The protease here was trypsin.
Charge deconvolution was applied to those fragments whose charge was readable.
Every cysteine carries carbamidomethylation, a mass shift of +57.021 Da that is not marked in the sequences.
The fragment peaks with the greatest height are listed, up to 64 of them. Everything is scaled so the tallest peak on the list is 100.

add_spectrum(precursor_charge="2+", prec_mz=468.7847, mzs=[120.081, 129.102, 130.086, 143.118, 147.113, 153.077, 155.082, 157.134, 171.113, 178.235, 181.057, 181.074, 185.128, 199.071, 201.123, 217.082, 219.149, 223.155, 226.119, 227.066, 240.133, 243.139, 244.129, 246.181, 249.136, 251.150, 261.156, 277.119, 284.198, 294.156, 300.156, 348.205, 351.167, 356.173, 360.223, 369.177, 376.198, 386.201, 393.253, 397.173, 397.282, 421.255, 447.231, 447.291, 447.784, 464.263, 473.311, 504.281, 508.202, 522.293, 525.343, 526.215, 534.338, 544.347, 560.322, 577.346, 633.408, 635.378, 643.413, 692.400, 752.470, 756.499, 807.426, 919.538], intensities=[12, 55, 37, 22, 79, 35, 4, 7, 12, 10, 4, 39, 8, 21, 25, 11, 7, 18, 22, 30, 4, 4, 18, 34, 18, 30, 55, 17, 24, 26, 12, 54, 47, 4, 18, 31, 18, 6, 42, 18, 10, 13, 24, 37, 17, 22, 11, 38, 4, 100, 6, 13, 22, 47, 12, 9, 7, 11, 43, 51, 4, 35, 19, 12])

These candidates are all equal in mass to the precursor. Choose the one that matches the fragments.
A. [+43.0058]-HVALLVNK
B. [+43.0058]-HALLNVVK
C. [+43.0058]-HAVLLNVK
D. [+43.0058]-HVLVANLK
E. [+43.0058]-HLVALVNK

The answer is E. b and y ion matches: 8 for A, 4 for B, 8 for C, 4 for D and 11 for E.

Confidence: 0.90
Identified fragments:
m/z 147.113: y1
m/z 261.156: y2
m/z 360.223: y3
m/z 473.311: y4
m/z 544.347: y5
m/z 643.413: y6
m/z 756.499: y7
m/z 181.074: b1
m/z 294.156: b2
m/z 464.263: b4
m/z 577.346: b5
m/z 129.102: y1-18
m/z 130.086: y1-17
m/z 244.129: y2-17
m/z 153.077: a1
m/z 284.198: internal LVA
m/z 397.282: internal LVAL